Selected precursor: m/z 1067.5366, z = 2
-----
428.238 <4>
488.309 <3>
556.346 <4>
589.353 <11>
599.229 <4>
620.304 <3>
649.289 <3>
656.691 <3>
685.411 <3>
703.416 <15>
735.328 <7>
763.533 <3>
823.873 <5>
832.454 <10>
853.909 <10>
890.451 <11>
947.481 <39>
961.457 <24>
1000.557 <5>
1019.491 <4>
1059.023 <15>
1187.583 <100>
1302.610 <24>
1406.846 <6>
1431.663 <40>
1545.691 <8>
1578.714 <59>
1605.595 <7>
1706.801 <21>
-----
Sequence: LVSQKFEDPAEGEDTLVEK (0.99)
Modified residues: none; Chemical formula: C93H148N22O35; Calculated monoisotopic mass: 2133.0477 Da; Bond coverage: 10 of 18; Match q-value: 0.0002
Annotation: 488.309 = y4; 589.353 = y5 +T; 890.451 = y8 +GED; 1019.491 = y9 +E; 1187.583 = y11 +PA; 1302.610 = y12 +D; 1431.663 = y13 +E; 1578.714 = y14 +F; 1706.801 = y15 +K; 853.909 = y15²⁺; 961.457 = y17²⁺ +SQ; 556.346 = b5; 703.416 = b6 +F; 832.454 = b7 +E; 947.481 = b8 +D; 1545.691 = b14; 823.873 = b15²⁺ +T; 685.411 = b6-H2O; 1059.023 = p-NH3²⁺; 599.229 = int(PAEGED)

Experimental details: The sample was obtained from Arabidopsis thaliana. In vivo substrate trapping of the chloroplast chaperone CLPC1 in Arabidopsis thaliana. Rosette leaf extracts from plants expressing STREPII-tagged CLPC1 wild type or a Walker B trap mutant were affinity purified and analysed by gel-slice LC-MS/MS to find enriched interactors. Sample conditions: material: rosette leaf, StrepTactin affinity eluate. Digestion: trypsin. MS used: Q Exactive.